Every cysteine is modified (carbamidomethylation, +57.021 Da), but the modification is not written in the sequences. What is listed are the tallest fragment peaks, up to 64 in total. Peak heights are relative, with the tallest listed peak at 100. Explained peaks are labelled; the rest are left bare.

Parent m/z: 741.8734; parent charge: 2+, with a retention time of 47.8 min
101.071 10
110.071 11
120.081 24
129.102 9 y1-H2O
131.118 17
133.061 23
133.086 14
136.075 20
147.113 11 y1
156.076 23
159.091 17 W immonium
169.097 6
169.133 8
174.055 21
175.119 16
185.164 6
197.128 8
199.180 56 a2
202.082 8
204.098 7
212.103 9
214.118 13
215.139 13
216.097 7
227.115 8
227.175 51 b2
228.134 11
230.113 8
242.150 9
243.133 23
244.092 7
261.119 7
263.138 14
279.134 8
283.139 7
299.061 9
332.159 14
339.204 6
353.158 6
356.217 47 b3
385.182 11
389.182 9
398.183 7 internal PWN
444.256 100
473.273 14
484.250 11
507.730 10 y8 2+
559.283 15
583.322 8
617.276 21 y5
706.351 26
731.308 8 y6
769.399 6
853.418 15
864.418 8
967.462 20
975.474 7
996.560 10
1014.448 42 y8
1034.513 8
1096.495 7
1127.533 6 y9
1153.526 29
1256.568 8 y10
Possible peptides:
#1 IIELPWNPDEEK: 90%
Elemental formula: C68H103N15O22
Calculated monoisotopic mass: 1481.7402 Da
Precursor mass error: -5.4 ppm
Share of listed intensity explained: 29%
Cleavages seen: 6 of 11
Order taken from the database: P5-W6, P8-E11

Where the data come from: The sample was prepared from Arabidopsis thaliana. Enzyme used for proteolysis: trypsin. Spectra were recorded on LTQ using HCD fragmentation.